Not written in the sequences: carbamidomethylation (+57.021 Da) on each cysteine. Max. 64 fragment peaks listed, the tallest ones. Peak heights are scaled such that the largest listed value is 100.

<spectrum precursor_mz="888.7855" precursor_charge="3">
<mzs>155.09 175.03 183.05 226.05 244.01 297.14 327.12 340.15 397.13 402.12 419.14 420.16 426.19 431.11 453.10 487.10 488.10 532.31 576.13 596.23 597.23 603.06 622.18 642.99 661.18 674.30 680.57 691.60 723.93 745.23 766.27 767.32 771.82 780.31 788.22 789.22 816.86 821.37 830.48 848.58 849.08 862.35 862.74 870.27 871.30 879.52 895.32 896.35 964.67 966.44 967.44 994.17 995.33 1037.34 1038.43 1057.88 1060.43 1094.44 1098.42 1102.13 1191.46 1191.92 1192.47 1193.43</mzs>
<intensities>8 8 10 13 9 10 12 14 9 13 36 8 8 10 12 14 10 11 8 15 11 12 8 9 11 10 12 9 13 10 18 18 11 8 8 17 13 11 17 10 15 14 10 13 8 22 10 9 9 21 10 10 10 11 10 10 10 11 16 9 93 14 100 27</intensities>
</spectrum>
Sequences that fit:
1) LVLAM[Oxidation]GGETPIEM[Oxidation]VPGAAEYAIPFR: very high
Modifications: oxidation on M5 and oxidation on M13 | Matched intensity: 34% | Cleavages seen: 11 of 24 | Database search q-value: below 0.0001 | Organism: Trichodesmium erythraeum | Neutral mass: 2663.335 Da
Fragment assignments: 175.03 -> y1, 397.13 -> b4, 402.12 -> y3-NH3, 419.14 -> y3, 420.16 -> y3 M+1, 532.31 -> y4, 596.23 -> y11++, 766.27 -> y6, 870.27 -> b9-H2O, 871.30 -> b9-H2O M+1, 895.32 -> y7, 966.44 -> y8, 967.44 -> y8 M+1, 1037.34 -> y9, 1057.88 -> b21-H2O++, 1094.44 -> y10, 1098.42 -> b11, 1191.46 -> y11

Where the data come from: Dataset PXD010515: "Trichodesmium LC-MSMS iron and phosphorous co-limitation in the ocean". Material from Trichodesmium erythraeum IMS101 was analysed. Recorded for this sample: strain: IMS101. The proteins were cleaved with trypsin. Instrument: Orbitrap Fusion. Fragment m/z values are accurate only to about 0.5.